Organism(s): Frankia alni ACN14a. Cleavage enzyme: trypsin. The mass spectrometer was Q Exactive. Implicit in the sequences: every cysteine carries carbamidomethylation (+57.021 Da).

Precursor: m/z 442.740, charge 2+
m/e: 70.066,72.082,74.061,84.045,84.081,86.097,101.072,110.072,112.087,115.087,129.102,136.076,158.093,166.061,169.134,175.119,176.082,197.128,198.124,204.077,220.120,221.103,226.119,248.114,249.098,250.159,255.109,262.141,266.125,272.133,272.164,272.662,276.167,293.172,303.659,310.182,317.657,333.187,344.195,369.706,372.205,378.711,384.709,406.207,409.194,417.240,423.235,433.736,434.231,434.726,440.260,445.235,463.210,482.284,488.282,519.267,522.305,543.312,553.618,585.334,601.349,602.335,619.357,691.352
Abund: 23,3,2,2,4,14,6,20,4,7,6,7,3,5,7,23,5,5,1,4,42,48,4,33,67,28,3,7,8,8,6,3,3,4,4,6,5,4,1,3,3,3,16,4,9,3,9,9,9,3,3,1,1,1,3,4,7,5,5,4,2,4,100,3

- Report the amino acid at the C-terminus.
  Arginine, R.

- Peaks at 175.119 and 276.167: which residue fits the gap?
  Delta = 101.048; match: threonine (T) (residue mass 101.048).

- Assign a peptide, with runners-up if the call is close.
  QHPVFTR [99%]

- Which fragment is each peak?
  175.119 → y1
276.167 → y2
423.235 → y3
522.305 → y4
619.357 → y5
310.182 → y5^2
378.711 → y6^2
266.125 → b2
158.093 → y1-NH3
406.207 → y3-NH3
601.349 → y5-H2O
602.335 → y5-NH3
369.706 → y6-H2O^2
248.114 → b2-H2O
249.098 → b2-NH3
101.072 → a1
433.736 → precursor-H2O^2
434.231 → precursor-NH3^2
169.134 → internal PV-CO
197.128 → internal PV
344.195 → internal PVF
70.066 → immonium P
72.082 → immonium V
74.061 → immonium T
84.045 → immonium Q-NH3
110.072 → immonium H
112.087 → immonium R-NH3

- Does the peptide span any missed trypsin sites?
  None.